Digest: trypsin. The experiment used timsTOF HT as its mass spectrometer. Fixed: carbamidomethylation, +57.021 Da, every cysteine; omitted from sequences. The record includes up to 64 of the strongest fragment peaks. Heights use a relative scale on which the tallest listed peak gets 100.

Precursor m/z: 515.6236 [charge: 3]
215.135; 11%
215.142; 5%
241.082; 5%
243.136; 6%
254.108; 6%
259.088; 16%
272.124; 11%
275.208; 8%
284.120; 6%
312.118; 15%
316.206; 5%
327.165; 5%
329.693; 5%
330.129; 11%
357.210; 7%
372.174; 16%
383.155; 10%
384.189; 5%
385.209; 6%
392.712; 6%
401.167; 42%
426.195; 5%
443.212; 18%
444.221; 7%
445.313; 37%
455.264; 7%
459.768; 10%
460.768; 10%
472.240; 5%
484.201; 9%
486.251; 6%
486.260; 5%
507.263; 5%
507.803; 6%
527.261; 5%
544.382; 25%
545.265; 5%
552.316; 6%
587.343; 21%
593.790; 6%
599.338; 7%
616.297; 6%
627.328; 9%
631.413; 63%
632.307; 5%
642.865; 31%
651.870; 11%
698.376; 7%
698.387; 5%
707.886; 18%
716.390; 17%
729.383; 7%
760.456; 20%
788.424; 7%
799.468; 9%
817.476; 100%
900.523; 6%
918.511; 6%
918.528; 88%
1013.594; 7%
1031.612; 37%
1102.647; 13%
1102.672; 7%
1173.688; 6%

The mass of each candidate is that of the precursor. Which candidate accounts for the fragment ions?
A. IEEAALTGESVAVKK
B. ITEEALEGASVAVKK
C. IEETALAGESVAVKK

Answer: A, IEEAALTGESVAVKK. Series b and y, matched ions: 19 for A, 7 for B and 13 for C.

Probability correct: 99%
Peak assignments: y8 = 817.476, y9 = 918.528, y6 = 631.413, internal EEAA = 401.167, y4 = 445.313, y10 = 1031.612, y13-H2O²⁺ = 642.865, y5 = 544.382, y12²⁺ = 587.343, y7 = 760.456, y14-NH3²⁺ = 707.886, b4 = 443.212, y14²⁺ = 716.390, b3 = 372.174, internal EEA-H2O = 312.118, y11 = 1102.647, y13²⁺ = 651.870, internal EEA = 330.129, internal EAA = 272.124, y9²⁺ = 459.768, y8-H2O = 799.468, b6 = 627.328, y2 = 275.208, internal AALT = 357.210, y10-H2O = 1013.594, a6 = 599.338, internal EAAL = 385.209, y10-NH3²⁺ = 507.803, y12 = 1173.688, b2 = 243.136, y9-H2O = 900.523, a2 = 215.142, y6²⁺ = 316.206